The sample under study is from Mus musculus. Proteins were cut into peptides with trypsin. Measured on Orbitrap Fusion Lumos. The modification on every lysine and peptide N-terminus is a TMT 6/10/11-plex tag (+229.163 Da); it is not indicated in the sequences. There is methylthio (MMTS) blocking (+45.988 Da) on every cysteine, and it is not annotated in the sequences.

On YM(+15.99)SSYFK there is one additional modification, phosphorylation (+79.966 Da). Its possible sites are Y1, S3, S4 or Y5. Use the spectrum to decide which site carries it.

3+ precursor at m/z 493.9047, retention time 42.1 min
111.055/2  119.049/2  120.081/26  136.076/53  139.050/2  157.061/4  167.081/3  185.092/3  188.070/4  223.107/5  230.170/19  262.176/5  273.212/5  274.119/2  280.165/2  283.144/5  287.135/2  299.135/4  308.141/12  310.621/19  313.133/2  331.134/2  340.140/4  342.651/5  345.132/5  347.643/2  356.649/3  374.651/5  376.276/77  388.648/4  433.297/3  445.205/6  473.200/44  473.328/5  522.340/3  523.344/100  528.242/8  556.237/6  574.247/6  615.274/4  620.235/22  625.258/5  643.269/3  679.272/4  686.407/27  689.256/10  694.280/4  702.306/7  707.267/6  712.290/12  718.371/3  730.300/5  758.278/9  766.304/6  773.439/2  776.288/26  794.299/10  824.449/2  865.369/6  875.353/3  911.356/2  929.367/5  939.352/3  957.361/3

The ions b1+ at 473.200 and b2+ at 620.235 fit Y1 and not S3. Take b1+ at 473.200, b2+ at 620.235 and b3+ at 707.267: this evidence fits Y1 and not S4. b1+ at 473.200, b2+ at 620.235 and y3+ at 686.407 can be explained by Y1 but not by Y5. The modification is located at Y1, i.e. Y(+79.97)M(+15.99)SSYFK.

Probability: 99%
Ions assigned:
376.276	y1+
523.344	y2+
262.176	y2++
686.407	y3+
773.439	y4+
473.200	b1+
620.235	b2+
707.267	b3+
794.299	b4+
957.361	b5+
556.237	b2-CH4SO+
643.269	b3-CH4SO+
689.256	b3-H2O+
730.300	b4-CH4SO+
776.288	b4-H2O+
939.352	b5-H2O+
445.205	a1+
679.272	a3+
766.304	a4+
929.367	a5+
120.081	imm F
136.076	imm Y
230.170	cleaved tag